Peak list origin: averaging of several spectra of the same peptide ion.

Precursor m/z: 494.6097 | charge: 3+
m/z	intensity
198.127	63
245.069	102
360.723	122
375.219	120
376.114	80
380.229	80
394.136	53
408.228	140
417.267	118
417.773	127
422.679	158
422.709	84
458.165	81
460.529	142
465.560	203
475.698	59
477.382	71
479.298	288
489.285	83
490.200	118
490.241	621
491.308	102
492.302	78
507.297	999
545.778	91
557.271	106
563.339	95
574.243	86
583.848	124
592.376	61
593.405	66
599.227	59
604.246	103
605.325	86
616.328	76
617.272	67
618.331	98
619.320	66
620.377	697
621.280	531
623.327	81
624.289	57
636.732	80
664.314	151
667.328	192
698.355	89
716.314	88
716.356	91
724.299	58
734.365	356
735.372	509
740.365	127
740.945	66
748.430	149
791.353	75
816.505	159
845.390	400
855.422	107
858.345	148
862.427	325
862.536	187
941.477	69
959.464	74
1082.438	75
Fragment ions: 375.219 -> y(3)+, 490.241 -> y(4)+, 621.280 -> y(5)+, 734.365 -> y(6)+, 862.427 -> y(7)+, 408.228 -> b(4)+, 507.297 -> b(5)+, 620.377 -> b(6)+, 748.430 -> b(7)+, 604.246 -> y(5)-NH3+, 716.356 -> y(6)-H2O+, 845.390 -> y(7)-NH3+, 422.709 -> y(7)-H2O++, 489.285 -> b(5)-H2O+, 545.778 -> b(10)-NH3++, 380.229 -> a(4)+, 479.298 -> a(5)+, 592.376 -> a(6)+, 245.069 -> int(DE), 376.114 -> int(MDE)
Best candidate: PRPGVLQLMDEVK 99%
Modified residues: none | Molecular formula: C65H112N18O19S | Calculated monoisotopic mass: 1480.8072 Da | Share of listed intensity explained: 53% | Stretches of unproven order: P1-G4, E11-K13

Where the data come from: Taxon: Zea mays. The peptide ions were fragmented by CID.